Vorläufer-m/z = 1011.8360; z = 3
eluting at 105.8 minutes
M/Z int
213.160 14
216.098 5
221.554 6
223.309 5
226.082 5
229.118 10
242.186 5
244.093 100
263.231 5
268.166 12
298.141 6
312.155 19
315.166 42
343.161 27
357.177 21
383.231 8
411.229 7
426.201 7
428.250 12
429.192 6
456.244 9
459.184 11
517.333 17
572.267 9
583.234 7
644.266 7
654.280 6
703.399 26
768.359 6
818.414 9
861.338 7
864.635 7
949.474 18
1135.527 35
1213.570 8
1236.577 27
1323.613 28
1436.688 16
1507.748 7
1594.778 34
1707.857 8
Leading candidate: AGDVLSQNEIDALLSALSTGEMDADELKK
How sure: near certain
PTMs: none
Theoretical neutral mass: 3032.4860 Da
Precursor mass error: +0.1 ppm
Intensity explained: 80%
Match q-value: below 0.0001
Protein: Flagellar motor switch protein FliM (fliM, A0A0B6AH28)
Taxon: Priestia megaterium
Measured neutral mass: 3032.486 Da
Order taken from the database: A1-D3, S6-A12, G20-E21, A24-D25, E26-K29
Annotation: 517.333 is y4; 703.399 is y6 +AD; 818.414 is y7 +D; 949.474 is y8 +M; 1135.527 is y10 +GE; 1236.577 is y11 +T; 1323.613 is y12 +S; 1436.688 is y13 +L; 1507.748 is y14 +A; 1594.778 is y15 +S; 1707.857 is y16 +L; 244.093 is b3 +AGD; 343.161 is b4 +V; 456.244 is b5 +L; 1213.570 is b12; 226.082 is b3-18; 768.359 is b8-17; 216.098 is a3; 315.166 is a4; 428.250 is a5; 213.160 is int(VL); 229.118 is int(ID); 242.186 is int(LK); 357.177 is int(NEI); 459.184 is int(SQNE)

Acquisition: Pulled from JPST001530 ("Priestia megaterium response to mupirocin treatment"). Species: Priestia megaterium NBRC 15308 = ATCC 14581. Sample conditions: strain: NBRC 15308 (ATCC 14581). Proteolysis: trypsin. These spectra were measured on Q Exactive.